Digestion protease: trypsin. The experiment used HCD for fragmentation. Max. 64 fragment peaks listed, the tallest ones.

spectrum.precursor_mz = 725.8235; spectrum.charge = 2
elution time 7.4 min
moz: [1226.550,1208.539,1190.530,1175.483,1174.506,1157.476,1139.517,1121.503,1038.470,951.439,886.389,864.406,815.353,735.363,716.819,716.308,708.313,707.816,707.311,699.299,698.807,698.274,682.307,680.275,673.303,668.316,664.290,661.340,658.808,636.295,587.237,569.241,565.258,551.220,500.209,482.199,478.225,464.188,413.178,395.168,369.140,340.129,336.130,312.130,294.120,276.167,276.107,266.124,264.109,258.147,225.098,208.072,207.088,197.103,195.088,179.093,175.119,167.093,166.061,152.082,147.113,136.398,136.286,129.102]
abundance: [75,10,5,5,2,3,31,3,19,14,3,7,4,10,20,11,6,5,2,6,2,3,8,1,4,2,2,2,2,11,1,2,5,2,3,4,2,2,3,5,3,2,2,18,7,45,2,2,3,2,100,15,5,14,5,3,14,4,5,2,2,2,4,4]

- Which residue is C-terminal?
  It is arginine (R).

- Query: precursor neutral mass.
  Result 1449.632 Da; calc: (m/z − 1.00728) × 2.

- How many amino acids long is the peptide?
  14 residues in total.

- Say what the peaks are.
  175.119 = y1; 276.167 = y2; 478.225 = y4; 565.258 = y5; 636.295 = y6; 735.363 = y7; 864.406 = y8; 951.439 = y9; 1038.470 = y10; 1139.517 = y11; 1226.550 = y12; 682.307 = y13++; 225.098 = b2; 312.130 = b3; 413.178 = b4; 500.209 = b5; 587.237 = b6; 815.353 = b8; 886.389 = b9; 1175.483 = b12; 1121.503 = y11-H2O; 1208.539 = y12-H2O; 673.303 = y13-H2O++; 207.088 = b2-H2O; 294.120 = b3-H2O; 395.168 = b4-H2O; 482.199 = b5-H2O; 698.274 = b7-H2O; 1157.476 = b12-H2O; 197.103 = a2; 716.819 = prec-H2O++; 258.147 = internal VAS

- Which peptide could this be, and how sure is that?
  {"SHSTSSEVASSDTR": "99%"}

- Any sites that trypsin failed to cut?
  No missed cleavages.